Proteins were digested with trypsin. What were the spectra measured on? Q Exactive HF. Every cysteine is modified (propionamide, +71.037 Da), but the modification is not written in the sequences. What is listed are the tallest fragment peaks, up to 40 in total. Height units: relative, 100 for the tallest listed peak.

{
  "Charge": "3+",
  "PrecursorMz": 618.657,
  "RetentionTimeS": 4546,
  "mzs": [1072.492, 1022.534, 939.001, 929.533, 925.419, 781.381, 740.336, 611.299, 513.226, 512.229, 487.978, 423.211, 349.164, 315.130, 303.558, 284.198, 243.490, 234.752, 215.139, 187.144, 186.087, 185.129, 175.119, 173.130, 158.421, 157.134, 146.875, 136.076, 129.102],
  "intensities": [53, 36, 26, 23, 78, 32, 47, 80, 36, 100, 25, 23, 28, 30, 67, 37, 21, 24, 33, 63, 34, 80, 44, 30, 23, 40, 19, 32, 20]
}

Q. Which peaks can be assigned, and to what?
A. 136.076 = imm Y, 157.134 = a2+, 175.119 = y1+, 185.129 = b2+, 186.087 = int. GQ, 284.198 = b3+, 315.130 = int. GQE, 349.164 = y2+, 512.229 = y3+, 611.299 = y4+, 740.336 = y5+, 925.419 = y7+, 929.533 = b9+, 1072.492 = y8+

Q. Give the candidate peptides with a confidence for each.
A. IAVIGQSLFGQEVYCR (confidence 0.99)

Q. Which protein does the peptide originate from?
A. 10-formyltetrahydrofolate dehydrogenase (ALDH1L1, E1BMG9), residues 3 to 18.

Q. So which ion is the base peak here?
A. You are looking at y3+ at m/z 512.229, which corresponds to the last 3 residues (YCR), charge 1+.